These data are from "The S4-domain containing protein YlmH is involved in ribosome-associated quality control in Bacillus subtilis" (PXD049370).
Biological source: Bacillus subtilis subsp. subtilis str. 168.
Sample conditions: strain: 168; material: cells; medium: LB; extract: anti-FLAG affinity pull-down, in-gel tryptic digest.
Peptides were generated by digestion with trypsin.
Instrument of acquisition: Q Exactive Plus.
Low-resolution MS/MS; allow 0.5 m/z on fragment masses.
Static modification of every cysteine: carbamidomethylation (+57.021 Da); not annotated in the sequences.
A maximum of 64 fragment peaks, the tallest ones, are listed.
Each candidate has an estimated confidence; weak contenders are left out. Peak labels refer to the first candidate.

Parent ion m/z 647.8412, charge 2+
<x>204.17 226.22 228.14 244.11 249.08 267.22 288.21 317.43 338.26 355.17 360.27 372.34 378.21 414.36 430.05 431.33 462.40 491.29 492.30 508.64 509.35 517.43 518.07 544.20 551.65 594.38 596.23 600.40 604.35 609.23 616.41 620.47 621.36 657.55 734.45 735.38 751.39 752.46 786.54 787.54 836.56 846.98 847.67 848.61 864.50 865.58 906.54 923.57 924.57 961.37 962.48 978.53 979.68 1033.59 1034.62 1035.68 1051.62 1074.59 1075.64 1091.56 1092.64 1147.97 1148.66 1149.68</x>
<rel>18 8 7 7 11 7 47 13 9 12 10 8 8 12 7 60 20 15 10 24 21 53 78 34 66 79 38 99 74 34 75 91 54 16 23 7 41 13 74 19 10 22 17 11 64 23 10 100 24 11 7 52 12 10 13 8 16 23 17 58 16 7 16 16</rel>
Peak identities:
m/z 923.57: y8
m/z 786.54: y7
m/z 864.50: b7
m/z 431.33: y4
m/z 1091.56: b9
m/z 978.53: b8
m/z 751.39: b6
m/z 924.57: y8 13C
m/z 865.58: b7 13C
m/z 734.45: b6-NH3
m/z 1074.59: b9-NH3
m/z 509.35: b4
m/z 462.40: y8²⁺
m/z 787.54: y7 13C
m/z 204.17: y2
m/z 1075.64: b9-NH3 13C
m/z 657.55: y6
m/z 1148.66: b10
m/z 1051.62: y9
m/z 1092.64: b9 13C
m/z 491.29: b4-H2O
m/z 752.46: b6 13C
m/z 1034.62: y9-NH3
m/z 979.68: b8 13C
m/z 414.36: y4-NH3
m/z 355.17: b3-NH3
m/z 906.54: y8-NH3
m/z 1033.59: y9-H2O
m/z 1035.68: y9-NH3 13C
m/z 226.22: b2-H2O
m/z 372.34: b3
m/z 735.38: b6-NH3 13C
m/z 244.11: b2
Best hit: NEQHELINIGK
Confidence: confident
Formula: C55H91N17O19
Theoretical neutral mass: 1293.6677 Da
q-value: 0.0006
Protein match: Large ribosomal subunit protein uL2 (rplB, P42919)
Residues: 197-207
Species: Bacillus subtilis
Measured neutral mass: 1293.668 Da